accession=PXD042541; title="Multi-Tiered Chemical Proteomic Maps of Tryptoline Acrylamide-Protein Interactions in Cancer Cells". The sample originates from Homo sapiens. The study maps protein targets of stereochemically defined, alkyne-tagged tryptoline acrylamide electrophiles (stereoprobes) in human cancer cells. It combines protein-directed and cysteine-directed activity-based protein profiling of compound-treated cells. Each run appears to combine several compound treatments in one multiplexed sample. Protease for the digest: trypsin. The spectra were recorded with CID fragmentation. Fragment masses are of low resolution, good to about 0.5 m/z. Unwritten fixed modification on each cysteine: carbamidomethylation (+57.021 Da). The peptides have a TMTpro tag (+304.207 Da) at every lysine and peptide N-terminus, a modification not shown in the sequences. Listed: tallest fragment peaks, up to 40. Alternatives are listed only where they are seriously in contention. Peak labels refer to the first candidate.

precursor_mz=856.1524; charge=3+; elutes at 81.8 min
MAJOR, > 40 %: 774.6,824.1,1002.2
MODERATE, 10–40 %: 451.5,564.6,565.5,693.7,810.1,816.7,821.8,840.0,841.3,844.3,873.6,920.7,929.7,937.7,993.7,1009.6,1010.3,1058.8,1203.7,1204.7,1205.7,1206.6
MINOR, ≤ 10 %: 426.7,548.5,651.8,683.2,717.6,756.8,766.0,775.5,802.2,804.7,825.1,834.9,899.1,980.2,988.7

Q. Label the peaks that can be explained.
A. b2(2+) = 426.7, y1 = 451.5, y2 = 564.6, y2 isotope = 565.5, y3 = 693.7, b7(2+) = 717.6, b8(2+) = 774.6, y4 = 821.8, b9(2+) = 824.1, b10(2+) = 873.6, y5 = 920.7, b11(2+) = 937.7, b12(2+) = 1002.2, b13(2+) = 1058.8

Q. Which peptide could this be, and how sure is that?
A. KDFESSMNVVQEIK
Conf.: 99%